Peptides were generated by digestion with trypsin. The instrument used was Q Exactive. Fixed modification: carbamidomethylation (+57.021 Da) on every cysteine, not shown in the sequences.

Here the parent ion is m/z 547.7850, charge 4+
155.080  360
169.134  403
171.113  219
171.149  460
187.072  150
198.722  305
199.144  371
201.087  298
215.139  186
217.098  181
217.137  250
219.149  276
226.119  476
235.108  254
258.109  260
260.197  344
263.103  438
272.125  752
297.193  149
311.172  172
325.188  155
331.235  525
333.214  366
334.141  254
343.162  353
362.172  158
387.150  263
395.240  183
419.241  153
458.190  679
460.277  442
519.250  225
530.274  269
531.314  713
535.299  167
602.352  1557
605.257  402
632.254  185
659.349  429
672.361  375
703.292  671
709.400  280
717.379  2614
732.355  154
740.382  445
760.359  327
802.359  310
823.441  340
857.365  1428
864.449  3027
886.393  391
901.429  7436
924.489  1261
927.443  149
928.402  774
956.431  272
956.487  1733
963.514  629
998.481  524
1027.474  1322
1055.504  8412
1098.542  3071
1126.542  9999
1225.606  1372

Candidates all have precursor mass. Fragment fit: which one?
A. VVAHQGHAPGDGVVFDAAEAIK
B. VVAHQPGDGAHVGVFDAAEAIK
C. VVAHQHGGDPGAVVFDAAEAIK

Final answer: C, VVAHQHGGDPGAVVFDAAEAIK.

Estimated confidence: high, 99%
Fragment assignments:
int. PG	155.08
int. VA	171.11
a2	171.15
int. DA	187.07
b2	199.14
int. AE	201.09
int. PGA	226.12
int. FD-CO	235.11
int. DAA	258.11
y2	260.20
int. FD	263.10
int. AAE	272.13
int. PGAV	325.19
y3	331.24
int. FDA	334.14
int. AAEA	343.16
int. VFD	362.17
int. DAAE	387.15
y4	460.28
b11-H2O²⁺	519.25
y5	531.31
b5	535.30
y6	602.35
b6	672.36
y7	717.38
y8	864.45
b9	901.43
y9	963.51
b10	998.48
b11	1055.50
a12	1098.54
b12	1126.54
b13	1225.61